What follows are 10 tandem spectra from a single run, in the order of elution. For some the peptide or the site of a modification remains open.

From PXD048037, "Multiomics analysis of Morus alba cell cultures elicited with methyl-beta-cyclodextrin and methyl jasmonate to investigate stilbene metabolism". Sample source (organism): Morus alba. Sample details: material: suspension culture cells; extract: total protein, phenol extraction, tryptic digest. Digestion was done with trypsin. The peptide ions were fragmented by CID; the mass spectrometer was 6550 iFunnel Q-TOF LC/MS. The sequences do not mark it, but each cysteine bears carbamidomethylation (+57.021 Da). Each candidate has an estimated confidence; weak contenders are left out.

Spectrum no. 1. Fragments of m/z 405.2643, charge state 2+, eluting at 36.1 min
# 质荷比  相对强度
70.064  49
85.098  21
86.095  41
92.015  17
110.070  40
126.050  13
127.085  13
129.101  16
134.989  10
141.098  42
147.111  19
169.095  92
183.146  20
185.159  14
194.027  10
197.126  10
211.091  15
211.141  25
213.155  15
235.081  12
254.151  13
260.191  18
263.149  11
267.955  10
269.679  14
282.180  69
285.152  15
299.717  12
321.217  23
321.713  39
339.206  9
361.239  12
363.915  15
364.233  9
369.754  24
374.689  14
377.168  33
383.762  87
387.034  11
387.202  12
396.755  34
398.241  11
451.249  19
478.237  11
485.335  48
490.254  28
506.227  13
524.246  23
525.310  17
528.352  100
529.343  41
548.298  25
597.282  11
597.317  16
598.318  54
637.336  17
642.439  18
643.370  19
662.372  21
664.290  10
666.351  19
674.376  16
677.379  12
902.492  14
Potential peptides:
#1 APLPK(+43.01)LK 85%
#2 something unlisted 15%
Peak assignments: 70.064 (immonium P), 86.095 (immonium L/I), 129.101 (y1-H2O), 147.111 (y1), 169.095 (b2), 260.191 (y2), 282.180 (b3), 321.217 (y5++), 361.239 (y6-NH3++), 369.754 (y6++), 396.755 (precursor-NH3++), 528.352 (y4)

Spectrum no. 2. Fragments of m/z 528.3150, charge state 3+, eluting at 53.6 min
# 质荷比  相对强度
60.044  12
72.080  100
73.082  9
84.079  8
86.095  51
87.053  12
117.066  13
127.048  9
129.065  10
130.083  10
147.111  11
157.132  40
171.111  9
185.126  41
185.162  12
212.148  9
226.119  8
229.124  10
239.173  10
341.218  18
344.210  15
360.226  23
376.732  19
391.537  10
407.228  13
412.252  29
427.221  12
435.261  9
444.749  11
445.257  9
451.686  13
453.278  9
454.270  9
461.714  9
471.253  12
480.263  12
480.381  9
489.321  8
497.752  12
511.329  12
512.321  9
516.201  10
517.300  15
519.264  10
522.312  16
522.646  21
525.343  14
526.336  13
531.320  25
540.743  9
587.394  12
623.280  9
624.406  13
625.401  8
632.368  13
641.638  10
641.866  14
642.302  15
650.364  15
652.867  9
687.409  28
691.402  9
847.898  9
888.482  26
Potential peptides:
#1 LAVQLVAGGSGVK(+43.01)NVK 85%
#2 something unlisted 15%
Peak assignments: 60.044 (immonium S), 72.080 (immonium V), 84.079 (immonium K-NH3), 86.095 (immonium L/I), 87.053 (immonium N), 129.065 (int(AG)), 130.083 (y1-NH3), 147.111 (y1), 157.132 (a2), 171.111 (int(AV)), 185.126 (b2), 341.218 (int(VQL)), 344.210 (y6++), 360.226 (y3), 407.228 (y8-H2O++), 412.252 (b4), 444.749 (y9++), 471.253 (y10-H2O++), 480.263 (y10++), 522.312 (precursor-H2O+++), 522.646 (precursor-H2O+++ isotope), 525.343 (b5), 531.320 (y4), 624.406 (b6), 650.364 (y13++), 687.409 (y6), 888.482 (y9)

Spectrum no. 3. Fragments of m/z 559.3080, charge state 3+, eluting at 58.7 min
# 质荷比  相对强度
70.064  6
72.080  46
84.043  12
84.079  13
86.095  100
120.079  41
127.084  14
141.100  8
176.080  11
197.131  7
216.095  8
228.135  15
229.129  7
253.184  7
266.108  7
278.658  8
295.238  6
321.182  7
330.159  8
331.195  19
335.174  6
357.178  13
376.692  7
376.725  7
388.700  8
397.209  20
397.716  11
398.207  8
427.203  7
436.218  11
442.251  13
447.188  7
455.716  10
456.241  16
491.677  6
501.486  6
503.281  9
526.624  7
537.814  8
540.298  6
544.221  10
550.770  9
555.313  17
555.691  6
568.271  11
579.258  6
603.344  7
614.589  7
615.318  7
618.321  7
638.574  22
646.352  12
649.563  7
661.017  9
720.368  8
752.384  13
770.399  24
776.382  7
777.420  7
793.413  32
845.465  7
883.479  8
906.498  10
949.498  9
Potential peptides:
#1 VQEVVSQIFGK(+43.01)SPSK 80%
#2 VQEVVSQIFGKSPSK(+43.01) 10%
Peak assignments under the best match: 70.064 (immonium P), 72.080 (immonium V), 84.043 (immonium E-H2O), 84.079 (immonium K-NH3), 86.095 (immonium L/I), 120.079 (immonium F), 216.095 (int(SQ)), 228.135 (b2), 229.129 (int(GK(+43.01))), 331.195 (y3), 357.178 (b3), 388.700 (y7-NH3++), 397.209 (y7++), 456.241 (b4), 555.313 (b5), 646.352 (y6), 752.384 (b7-H2O), 770.399 (b7), 776.382 (y7-NH3), 793.413 (y7), 883.479 (b8), 906.498 (y8)

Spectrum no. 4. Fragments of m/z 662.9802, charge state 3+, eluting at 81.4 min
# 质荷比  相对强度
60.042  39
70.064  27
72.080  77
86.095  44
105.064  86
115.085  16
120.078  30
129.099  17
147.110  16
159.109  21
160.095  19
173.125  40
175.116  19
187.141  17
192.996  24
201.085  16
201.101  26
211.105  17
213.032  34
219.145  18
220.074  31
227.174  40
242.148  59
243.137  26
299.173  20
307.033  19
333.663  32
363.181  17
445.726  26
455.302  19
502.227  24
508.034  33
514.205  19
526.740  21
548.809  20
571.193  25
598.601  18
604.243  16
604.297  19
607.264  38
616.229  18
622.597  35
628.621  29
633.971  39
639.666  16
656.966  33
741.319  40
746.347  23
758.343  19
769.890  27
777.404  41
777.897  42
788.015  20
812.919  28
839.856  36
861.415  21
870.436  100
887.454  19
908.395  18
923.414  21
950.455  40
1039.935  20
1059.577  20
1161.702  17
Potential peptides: not identified

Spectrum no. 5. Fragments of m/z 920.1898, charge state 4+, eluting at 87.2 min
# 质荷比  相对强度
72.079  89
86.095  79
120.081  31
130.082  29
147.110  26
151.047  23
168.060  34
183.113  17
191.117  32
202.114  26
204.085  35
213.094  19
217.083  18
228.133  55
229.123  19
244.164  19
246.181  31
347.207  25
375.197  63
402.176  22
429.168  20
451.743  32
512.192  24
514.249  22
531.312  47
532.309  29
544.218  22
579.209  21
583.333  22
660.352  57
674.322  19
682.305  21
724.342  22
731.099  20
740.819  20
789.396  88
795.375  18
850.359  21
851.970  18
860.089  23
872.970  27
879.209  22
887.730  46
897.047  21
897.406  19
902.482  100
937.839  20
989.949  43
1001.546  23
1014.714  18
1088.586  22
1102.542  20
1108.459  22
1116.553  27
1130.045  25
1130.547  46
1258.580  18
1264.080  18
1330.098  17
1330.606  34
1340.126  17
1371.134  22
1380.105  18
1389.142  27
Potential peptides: none found

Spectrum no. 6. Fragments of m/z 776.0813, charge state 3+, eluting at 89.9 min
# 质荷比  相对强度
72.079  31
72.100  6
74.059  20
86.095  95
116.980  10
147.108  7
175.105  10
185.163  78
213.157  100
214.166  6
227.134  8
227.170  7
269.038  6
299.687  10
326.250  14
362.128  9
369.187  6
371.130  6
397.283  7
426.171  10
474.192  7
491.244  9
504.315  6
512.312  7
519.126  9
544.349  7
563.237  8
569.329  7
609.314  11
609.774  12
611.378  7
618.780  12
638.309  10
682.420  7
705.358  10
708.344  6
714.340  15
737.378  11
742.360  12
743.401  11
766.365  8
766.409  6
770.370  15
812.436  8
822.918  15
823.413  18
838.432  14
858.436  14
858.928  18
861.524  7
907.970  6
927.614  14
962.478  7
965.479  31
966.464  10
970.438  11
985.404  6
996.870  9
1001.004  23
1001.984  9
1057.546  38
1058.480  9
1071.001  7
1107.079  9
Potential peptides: not identified

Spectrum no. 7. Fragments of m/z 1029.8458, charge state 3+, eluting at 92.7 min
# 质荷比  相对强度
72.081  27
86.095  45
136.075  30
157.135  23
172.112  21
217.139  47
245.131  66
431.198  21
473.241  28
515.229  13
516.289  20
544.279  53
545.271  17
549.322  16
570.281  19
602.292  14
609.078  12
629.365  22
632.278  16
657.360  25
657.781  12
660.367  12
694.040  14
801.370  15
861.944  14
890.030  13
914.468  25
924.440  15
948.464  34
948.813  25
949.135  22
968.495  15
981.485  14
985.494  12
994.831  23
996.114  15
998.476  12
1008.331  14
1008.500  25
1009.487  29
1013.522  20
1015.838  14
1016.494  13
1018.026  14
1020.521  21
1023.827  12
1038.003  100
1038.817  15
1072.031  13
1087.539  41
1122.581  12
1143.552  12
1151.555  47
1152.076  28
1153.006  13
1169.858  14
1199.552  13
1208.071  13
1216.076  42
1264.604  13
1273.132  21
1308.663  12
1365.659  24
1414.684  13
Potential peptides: no peptide assigned

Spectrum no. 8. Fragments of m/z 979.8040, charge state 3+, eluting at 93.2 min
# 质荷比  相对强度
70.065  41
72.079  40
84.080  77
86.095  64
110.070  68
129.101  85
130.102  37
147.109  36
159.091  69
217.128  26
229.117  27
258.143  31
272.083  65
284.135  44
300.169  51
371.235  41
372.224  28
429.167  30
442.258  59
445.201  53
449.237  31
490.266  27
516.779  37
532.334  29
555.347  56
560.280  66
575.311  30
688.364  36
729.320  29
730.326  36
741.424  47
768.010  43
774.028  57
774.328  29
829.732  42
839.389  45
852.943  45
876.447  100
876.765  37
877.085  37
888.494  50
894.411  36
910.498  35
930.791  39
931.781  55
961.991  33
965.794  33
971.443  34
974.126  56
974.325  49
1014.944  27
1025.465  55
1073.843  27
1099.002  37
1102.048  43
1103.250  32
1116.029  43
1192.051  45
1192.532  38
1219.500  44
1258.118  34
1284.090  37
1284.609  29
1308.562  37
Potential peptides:
#1 KEIALWFPEGTVNWQSNAHPWIYE and a sodium ion in place of a proton (+21.982 Da), position not fixed by the fragments 40%
#2 something unlisted 60%
Peak assignments: 70.065 (immonium P), 72.079 (immonium V), 84.080 (immonium K-NH3), 86.095 (immonium L/I), 110.070 (immonium H), 159.091 (immonium W), 258.143 (b2), 371.235 (b3), 442.258 (b4), 555.347 (b5), 560.280 (b9-NH3++), 688.364 (b12-H2O++), 741.424 (b6), 888.494 (b7), 974.126 (precursor-NH3+++), 1025.465 (y17++), 1099.002 (y18++), 1116.029 (b19++), 1192.051 (y19++), 1284.090 (y21++)

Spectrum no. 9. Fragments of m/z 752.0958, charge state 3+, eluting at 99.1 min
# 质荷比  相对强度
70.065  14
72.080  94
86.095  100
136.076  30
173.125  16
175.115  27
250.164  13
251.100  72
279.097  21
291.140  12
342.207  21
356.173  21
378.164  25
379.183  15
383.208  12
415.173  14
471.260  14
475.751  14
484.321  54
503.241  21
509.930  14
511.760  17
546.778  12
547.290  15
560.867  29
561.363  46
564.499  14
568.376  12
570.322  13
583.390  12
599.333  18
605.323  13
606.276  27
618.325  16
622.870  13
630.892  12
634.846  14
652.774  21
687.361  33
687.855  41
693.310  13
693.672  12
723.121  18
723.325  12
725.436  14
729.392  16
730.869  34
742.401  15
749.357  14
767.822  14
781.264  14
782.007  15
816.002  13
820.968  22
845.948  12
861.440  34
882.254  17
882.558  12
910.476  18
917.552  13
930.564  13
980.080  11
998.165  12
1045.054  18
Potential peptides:
#1 DYVDISIAVGTPK(+43.01)GLVVPVLR 35%
#2 something unlisted 65%
Peak assignments: 70.065 (immonium P), 72.080 (immonium V), 86.095 (immonium L/I), 136.076 (immonium Y), 251.100 (a2), 279.097 (b2), 378.164 (b3), 484.321 (y4), 560.867 (y10++), 583.390 (y5), 606.276 (b5), 630.892 (y12-H2O++), 693.310 (b6), 816.002 (y16-H2O++), 930.564 (y18-NH3++), 980.080 (y19-NH3++)

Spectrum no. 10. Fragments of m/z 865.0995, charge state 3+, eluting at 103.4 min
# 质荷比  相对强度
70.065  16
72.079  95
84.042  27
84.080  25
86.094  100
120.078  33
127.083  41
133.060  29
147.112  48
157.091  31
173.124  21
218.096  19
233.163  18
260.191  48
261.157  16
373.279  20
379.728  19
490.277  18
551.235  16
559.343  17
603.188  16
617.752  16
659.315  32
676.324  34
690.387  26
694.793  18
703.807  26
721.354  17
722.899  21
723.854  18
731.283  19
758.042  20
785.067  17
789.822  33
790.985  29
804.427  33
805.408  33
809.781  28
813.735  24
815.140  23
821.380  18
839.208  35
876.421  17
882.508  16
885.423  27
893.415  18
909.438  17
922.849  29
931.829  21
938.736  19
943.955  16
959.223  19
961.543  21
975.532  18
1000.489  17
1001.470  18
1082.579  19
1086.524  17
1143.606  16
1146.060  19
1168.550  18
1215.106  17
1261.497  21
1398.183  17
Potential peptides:
#1 FISDNVEDQTEQVLK(+43.01)NMGEILK 40%
#2 something unlisted 60%
Peak assignments: 72.079 (immonium V), 84.080 (immonium K-NH3), 86.094 (immonium L/I), 147.112 (y1), 233.163 (a2), 261.157 (b2), 373.279 (y3), 559.343 (y5), 659.315 (b6-NH3), 676.324 (b6), 690.387 (y6), 722.899 (y12++), 804.427 (y7), 943.955 (b16-NH3++), 975.532 (y8), 1000.489 (y17-NH3++), 1215.106 (b21-H2O++), 1261.497 (b11-NH3)